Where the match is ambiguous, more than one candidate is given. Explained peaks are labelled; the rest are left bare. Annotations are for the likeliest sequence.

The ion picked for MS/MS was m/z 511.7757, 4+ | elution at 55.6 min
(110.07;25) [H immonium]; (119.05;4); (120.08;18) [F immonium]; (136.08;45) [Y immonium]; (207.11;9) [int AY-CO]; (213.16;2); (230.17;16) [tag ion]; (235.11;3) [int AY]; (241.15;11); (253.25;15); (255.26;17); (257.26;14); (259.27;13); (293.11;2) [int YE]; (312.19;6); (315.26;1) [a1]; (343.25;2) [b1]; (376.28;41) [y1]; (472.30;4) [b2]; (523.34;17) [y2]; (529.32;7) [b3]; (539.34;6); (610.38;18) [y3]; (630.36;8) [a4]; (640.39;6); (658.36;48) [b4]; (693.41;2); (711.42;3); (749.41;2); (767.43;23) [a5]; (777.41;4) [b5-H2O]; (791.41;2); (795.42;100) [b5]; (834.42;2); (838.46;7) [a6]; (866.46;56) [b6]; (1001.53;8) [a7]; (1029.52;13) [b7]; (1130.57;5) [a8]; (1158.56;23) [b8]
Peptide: [TMT6plex]-LEGEHAYEIYSFK[TMT6plex]
Match probability: 0.99
PTMs: a TMT 6/10/11-plex tag on the N-terminus and a TMT 6/10/11-plex tag on K13 | Elemental formula: C90[13C]8H144N18[15N]2O27 | Monoisotopic mass: 2043.0719 Da | Precursor error: +0.9 ppm | Backbone bonds with an ion: 11 of 12 | From protein: Uncharacterized protein (KIW84_051073, A0A9D5ADD6) | Location: 144-156 | Species: Pisum sativum | Measured neutral mass: 2043.074 Da | Residues the ladder does not order: I9-Y10

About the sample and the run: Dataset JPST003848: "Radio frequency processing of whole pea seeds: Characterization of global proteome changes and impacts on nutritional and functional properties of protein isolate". Origin (species): Lathyrus oleraceus subsp. oleraceus. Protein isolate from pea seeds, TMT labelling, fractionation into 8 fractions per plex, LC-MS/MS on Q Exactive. Experimental condition: material: seed protein isolate. Proteolysis: trypsin. MS instrument: Q Exactive.